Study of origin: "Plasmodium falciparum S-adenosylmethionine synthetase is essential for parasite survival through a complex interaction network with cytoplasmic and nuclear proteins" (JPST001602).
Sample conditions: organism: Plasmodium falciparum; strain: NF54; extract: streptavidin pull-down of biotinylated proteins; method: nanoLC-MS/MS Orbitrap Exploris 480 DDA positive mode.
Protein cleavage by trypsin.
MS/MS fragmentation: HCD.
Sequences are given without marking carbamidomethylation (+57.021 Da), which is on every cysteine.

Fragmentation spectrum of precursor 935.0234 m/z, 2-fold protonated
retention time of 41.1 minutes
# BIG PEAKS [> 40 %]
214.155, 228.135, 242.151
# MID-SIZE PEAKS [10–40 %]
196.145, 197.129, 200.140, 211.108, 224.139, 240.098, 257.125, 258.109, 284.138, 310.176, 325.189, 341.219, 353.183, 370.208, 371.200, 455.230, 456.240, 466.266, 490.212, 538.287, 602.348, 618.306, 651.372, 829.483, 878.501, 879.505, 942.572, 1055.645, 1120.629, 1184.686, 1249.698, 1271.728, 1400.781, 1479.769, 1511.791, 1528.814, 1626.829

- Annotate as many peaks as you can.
  602.35: y5 | 829.48: y7 | 942.57: y8 | 1055.65: y9 | 1184.69: y10 | 1271.73: y11 | 1400.78: y12 | 1528.81: y13 | 228.14: b2 | 341.22: b3 | 1511.79: y13-NH3 | 211.11: b2-NH3 | 1249.70: b11-H2O | 200.14: a2 | 214.16: int. IQ-CO | 240.10: int. QE-H2O | 242.15: int. IQ | 258.11: int. QE

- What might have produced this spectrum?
  1) INIQESELLNINDIIK (99%)

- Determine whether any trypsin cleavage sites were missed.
  None present.

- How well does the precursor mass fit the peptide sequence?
  Calculated m/z 935.0200 implies an error of +3.6 ppm.